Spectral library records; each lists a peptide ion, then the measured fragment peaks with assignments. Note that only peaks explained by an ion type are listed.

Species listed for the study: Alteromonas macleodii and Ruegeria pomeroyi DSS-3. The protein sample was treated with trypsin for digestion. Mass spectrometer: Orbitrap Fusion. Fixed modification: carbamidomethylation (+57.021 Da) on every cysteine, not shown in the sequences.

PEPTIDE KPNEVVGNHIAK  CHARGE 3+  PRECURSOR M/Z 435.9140
201.124 28 y2-NH3+
218.150 41 y2+
226.155 19 b2+
276.145 50 b5-NH3++
309.132 62 int(GNH)
341.147 62 int(PNE)
430.244 22 precursor-NH3+++
440.215 40 int(PNEV)
452.216 27 b4-NH3+
468.294 21 y4+
469.242 77 b4+
488.255 30 b9++
568.311 94 b5+
589.320 21 y11++
622.337 23 y6-NH3+
639.361 100 y6+
738.424 58 y7+
838.447 26 b8+
Reliability: very strong

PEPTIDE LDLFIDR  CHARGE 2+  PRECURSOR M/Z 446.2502
158.092 12 y1-NH3+
175.119 89 y1+
201.123 52 a2+
229.118 55 b2+
233.164 30 int(LF-CO)
261.159 16 int(LF)
273.119 17 y2-NH3+
290.146 16 y2+
342.201 7 b3+
376.185 10 int(DLF)
386.203 11 y3-NH3+
403.230 59 y3+
533.269 6 y4-NH3+
550.298 90 y4+
663.381 100 y5+
760.400 6 y6-H2O+
778.408 73 y6+
Reliability: very strong

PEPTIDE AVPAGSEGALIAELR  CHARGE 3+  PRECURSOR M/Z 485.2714
157.134 5 int(AL-CO)
158.092 7 y1-NH3+
169.097 11 int(PA)
171.113 14 b2+
175.119 26 y1+
185.128 5 int(AL)
201.086 5 int(AE)
226.118 12 int(PAG)
271.176 10 y2-NH3+
288.202 47 y2+
313.150 8 int(PAGS)
314.173 4 int(IAE)
417.245 23 y3+
442.192 9 int(PAGSE)
488.282 100 y4+
499.214 10 int(PAGSEG)
601.366 61 y5+
714.450 14 y6+
842.510 10 y8+
971.548 4 y9+
1115.602 11 y11+
1186.639 8 y12+
Reliability: very strong